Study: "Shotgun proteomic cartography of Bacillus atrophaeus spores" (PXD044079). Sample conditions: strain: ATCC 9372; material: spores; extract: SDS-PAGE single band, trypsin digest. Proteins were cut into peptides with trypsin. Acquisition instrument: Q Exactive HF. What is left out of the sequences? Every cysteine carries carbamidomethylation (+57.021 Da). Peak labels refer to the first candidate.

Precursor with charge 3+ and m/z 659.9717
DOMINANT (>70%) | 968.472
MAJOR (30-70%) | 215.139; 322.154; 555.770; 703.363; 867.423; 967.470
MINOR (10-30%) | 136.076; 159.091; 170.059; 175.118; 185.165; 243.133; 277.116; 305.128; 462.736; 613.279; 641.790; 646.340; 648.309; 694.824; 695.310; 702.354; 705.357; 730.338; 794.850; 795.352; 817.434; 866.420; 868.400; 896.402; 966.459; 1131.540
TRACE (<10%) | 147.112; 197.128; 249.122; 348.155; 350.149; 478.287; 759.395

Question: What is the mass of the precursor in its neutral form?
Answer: It is 1976.893 Da, since (m/z − 1.00728) × 3 gives that value.

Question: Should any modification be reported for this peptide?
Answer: Yes, the peptide bears deamidation on N7.

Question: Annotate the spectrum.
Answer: imm Y (136.076); y_1 (175.118); a_2 (215.139); b_2 (243.133); internal FEA (348.155); y_7^2 (462.736); y_3 (478.287); y_9^2 (555.770); y_10^2 (613.279); y_11^2 (694.824); y_12^2 (730.338); y_13^2 (794.850); y_13^2 13C (795.352); y_14^2 (868.400)

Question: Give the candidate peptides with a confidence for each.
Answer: EIFEAYN[Deamidated]GEAPYDRFR, very strong

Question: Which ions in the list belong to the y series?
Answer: y1, y3, y7, y9, y10, y11, y12, y13 and y14.